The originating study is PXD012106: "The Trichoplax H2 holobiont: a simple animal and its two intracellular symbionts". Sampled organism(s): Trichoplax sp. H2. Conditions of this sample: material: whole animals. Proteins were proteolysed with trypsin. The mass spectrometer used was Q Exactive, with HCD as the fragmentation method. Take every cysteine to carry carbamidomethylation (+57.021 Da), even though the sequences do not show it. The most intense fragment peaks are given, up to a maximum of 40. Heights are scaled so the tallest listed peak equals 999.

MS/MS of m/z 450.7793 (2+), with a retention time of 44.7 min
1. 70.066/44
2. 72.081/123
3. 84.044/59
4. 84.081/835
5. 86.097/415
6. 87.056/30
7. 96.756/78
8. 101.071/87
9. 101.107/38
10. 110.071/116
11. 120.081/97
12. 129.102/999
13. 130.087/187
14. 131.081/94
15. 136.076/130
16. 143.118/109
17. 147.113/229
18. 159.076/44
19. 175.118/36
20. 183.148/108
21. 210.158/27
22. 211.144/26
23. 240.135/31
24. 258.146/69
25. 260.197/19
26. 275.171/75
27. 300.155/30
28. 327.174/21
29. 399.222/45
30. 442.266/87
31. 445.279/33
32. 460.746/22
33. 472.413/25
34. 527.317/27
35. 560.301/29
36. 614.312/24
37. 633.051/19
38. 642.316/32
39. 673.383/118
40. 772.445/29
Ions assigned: y1+ +K 147.113, y2+ +Q 275.171, y4+ +AV 445.279, y5+ +D 560.301, y6+ +I 673.383, y7+ +V 772.445, b5+ 527.317, y1-H2O+ 129.102, y1-NH3+ 130.087, y2-NH3+ 258.146, b2-H2O+ 210.158, b2-NH3+ 211.144, a1+ 101.107, p-NH3++ 442.266, internal-IDA 300.155, internal-VIDA 399.222, imm. V 72.081, imm. Q-NH3 84.044, imm. K-NH3 84.081, imm. L/I 86.097, imm. Q 101.071
Proposed peptide: KVIDAVQK
Assignment confidence: very strong, 99%
Modified residues: none | Molecular formula: C40H73N11O12 | Error: +0.0 ppm | Explained intensity: 77% | Protein: mRNA decay factor PAT1 domain-containing protein (TRIADDRAFT_54328, B3RRQ6) | Residues: 396-403 | Precursor neutral mass: 899.544 Da | Order taken from the database: none